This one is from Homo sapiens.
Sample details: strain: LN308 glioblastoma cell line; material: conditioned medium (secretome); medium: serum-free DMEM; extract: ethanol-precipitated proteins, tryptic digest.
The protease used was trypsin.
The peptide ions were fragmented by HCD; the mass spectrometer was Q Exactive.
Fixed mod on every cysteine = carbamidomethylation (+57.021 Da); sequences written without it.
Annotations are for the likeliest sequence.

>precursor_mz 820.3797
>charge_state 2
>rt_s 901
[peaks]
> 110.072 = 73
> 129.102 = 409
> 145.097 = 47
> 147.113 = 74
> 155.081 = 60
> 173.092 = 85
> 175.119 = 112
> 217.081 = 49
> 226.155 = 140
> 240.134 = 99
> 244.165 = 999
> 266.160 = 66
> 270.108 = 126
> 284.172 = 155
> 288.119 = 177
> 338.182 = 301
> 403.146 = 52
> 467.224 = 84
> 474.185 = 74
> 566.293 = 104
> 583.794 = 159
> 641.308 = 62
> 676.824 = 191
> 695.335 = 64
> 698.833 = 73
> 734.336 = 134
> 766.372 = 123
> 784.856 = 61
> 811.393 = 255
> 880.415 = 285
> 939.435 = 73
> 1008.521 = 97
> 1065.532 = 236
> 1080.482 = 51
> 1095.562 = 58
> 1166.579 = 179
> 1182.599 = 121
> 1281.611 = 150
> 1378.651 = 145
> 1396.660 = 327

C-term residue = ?
Arginine, R.

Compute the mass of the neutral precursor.
Computed: 1638.745 Da. Method: (m/z − 1.00728) × 2.

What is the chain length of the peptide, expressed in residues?
Peptide length = 15 residues.

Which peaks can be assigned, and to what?
338.182: y2, 880.415: y7, 1065.532: y9, 676.824: y12(2+), 1166.579: y10, 288.119: b3, 583.794: y10(2+), 1281.611: y11, 734.336: y13(2+), 270.108: b3-H2O, 766.372: y6, 175.119: y1, 566.293: y4, 173.092: b2, 467.224: y3, 474.185: b5, 695.335: y5, 641.308: y11(2+), 784.856: y14(2+), 155.081: b2-H2O, 403.146: internal TDAD, 217.081: internal TD, 145.097: a2

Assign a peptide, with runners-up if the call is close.
ATDADTGKNAEVEYR, high

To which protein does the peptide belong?
Cadherin-10 (CDH10, Q9Y6N8), residues 293 to 307.

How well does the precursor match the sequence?
The calculated m/z comes out at 820.3815, for an error of -2.3 ppm.

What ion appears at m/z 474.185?
m/z 474.185, ion b5, the first 5 residues (ATDAD), charge 1+.